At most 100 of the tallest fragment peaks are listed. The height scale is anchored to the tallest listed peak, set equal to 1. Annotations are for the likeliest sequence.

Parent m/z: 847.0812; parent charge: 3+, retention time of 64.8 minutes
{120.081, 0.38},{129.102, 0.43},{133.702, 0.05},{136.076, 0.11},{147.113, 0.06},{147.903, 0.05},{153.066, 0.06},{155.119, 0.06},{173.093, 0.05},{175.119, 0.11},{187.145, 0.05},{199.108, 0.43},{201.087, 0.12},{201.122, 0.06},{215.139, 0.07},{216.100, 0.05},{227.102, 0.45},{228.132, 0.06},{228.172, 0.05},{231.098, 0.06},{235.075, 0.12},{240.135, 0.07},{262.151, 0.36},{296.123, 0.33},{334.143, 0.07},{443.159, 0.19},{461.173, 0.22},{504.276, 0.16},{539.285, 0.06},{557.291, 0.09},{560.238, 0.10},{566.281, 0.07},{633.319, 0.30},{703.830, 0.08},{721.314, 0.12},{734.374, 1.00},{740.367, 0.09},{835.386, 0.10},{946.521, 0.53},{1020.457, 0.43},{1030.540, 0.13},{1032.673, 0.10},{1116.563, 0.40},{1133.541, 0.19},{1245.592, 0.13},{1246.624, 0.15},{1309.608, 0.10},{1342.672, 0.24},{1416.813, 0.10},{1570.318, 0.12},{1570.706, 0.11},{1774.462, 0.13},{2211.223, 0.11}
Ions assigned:
175.119	y1 +R
262.151	y2 +S
504.276	y4 +LE
633.319	y5 +E
734.374	y6 +T
946.521	y8 +VL
1309.608	y11 +ESM[Oxidation]
201.087	b2 +EA
557.291	b5 +VKE
1020.457	b9
1133.541	b10 +L
539.285	b5-H2O
740.367	b7-H2O
173.093	a2
187.145	int LT-CO
199.108	int PE-CO
215.139	int LT
227.102	int PE
228.172	int VK
231.098	int TE
235.075	int SM[Oxidation]
334.143	int SM[Oxidation]V
461.173	int PESM[Oxidation]
560.238	int PESM[Oxidation]V
120.081	imm. F
Best candidate: EAVKENSFDLPESM[Oxidation]VLTELESR
Estimated probability: 99%
PTMs: oxidation on M14 | Monoisotopic mass: 2538.2159 Da | Error: +2.3 ppm | Bonds covered: 11 of 21 | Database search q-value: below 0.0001 | From protein: Trigger factor (tig, A0AAE6M8H5) | Measured neutral mass: 2538.222 Da

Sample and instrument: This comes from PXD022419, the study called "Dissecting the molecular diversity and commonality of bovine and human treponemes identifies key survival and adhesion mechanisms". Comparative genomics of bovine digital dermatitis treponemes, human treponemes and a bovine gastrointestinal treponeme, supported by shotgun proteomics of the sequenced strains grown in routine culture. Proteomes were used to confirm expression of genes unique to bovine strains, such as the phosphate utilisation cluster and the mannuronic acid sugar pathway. Sample conditions: material: cell pellet. Digestion protease: trypsin. The mass spectrometer used for acquisition was Q Exactive.